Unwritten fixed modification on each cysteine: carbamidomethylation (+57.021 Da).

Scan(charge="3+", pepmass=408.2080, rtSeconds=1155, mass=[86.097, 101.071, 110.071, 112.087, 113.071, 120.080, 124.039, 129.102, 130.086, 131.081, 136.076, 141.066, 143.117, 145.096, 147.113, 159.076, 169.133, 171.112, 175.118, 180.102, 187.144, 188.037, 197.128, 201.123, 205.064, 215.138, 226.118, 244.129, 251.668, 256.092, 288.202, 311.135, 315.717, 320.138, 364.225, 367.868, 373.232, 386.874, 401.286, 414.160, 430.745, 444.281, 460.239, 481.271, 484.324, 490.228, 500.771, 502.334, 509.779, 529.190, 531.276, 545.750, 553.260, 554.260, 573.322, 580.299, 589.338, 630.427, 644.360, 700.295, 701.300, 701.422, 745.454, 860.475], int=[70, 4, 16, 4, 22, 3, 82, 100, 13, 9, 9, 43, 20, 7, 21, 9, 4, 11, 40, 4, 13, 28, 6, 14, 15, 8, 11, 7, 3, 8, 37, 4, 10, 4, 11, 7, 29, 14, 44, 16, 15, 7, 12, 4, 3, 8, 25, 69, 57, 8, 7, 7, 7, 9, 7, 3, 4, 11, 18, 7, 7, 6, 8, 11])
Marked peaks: 86.097 -> immonium L/I; 112.087 -> immonium R-17; 131.081 -> internal-GT-28; 141.066 -> b2-64; 159.076 -> internal-GT; 175.118 -> y1; 187.144 -> internal-TL-28; 197.128 -> internal-TL-18; 205.064 -> b2; 215.138 -> internal-TL; 244.129 -> internal-DK; 251.668 -> y4^2+; 288.202 -> y2; 315.717 -> y5^2+; 364.225 -> y6-18^2+; 373.232 -> y6^2+; 386.874 -> parent-64^3+; 401.286 -> y3; 414.160 -> b5-64; 430.745 -> y7^2+; 481.271 -> y8^2+; 484.324 -> y4-18; 500.771 -> y9-18^2+; 502.334 -> y4; 509.779 -> y9^2+; 529.190 -> b6-64; 630.427 -> y5; 745.454 -> y6; 860.475 -> y7
Candidates:
- GM[Oxidation]GTDDKTLIR - high, 99%
PTMs: oxidation on M2
Error: -0.1 ppm
Bonds covered: 9 of 10
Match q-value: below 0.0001
Protein match: Annexin (100113566, A0A7M7ITC4)
Species: Nasonia vitripennis
Stretches of unproven order: G1-M2

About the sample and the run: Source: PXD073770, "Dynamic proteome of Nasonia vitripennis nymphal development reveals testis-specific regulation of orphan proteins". This sample is of Nasonia vitripennis origin. For digestion, trypsin was used. MS used: Q Exactive HF.